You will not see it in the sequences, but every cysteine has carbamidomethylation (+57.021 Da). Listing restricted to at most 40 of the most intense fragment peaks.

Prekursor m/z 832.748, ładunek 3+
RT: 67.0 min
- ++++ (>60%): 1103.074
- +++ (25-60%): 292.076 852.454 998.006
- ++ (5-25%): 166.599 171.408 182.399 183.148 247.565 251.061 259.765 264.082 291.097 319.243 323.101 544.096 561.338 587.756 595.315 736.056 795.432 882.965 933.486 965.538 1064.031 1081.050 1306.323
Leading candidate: MCPIETPEGPNIGLIGSLSVYAR and a sodium ion in place of a proton (+21.982 Da), position not fixed by the fragments - 40%
Observed mass: 2495.222 Da
Explained peaks: 264.082 -> a2 | 292.076 -> b2 | 595.315 -> y5 | 795.432 -> y7 | 852.454 -> y8 | 882.965 -> y17²⁺ | 933.486 -> y18²⁺ | 965.538 -> y9 | 998.006 -> y19²⁺ | 1103.074 -> y21²⁺

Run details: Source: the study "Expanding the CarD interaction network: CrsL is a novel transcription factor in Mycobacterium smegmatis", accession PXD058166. The sample material stems from Mycolicibacterium smegmatis. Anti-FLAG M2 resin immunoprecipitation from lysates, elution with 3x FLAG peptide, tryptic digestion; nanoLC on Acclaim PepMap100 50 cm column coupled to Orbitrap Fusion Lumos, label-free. The digesting enzyme was trypsin. Instrument used: Orbitrap Fusion Lumos. Fragmentation used: HCD.